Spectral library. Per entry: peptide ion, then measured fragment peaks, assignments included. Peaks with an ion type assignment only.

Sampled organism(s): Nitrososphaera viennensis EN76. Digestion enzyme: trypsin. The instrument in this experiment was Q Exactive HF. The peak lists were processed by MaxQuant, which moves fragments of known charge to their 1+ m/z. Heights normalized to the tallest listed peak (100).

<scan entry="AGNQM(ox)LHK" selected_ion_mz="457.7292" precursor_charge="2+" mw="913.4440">
<mz>84.081 86.097 87.056 101.071 110.071 129.066 129.102 130.086 147.113 226.082 243.109 284.171 328.165 361.701 385.186 393.700 397.256 480.292 544.288 655.327 672.348 779.411 843.413 914.449</mz>
<intensity>52 52 29 28 20 39 100 24 45 8 18 24 10 14 12 17 11 12 17 9 15 9 41 33</intensity>
<assignment>"K-NH3 immonium" "L/I immonium" "N immonium" "a2" "H immonium" "b2" "y1-H2O" "y1-NH3" "y1" "b3-NH3" "b3" "y2" "y5-NH3++" "y6-CH4SO++" "y6-NH3++" "y6++" "y3" "y4-CH4SO" "y4" "y5-NH3" "y5" "y7-CH4SO" "y7" "precursor"</assignment>
</scan>
Probability: 0.99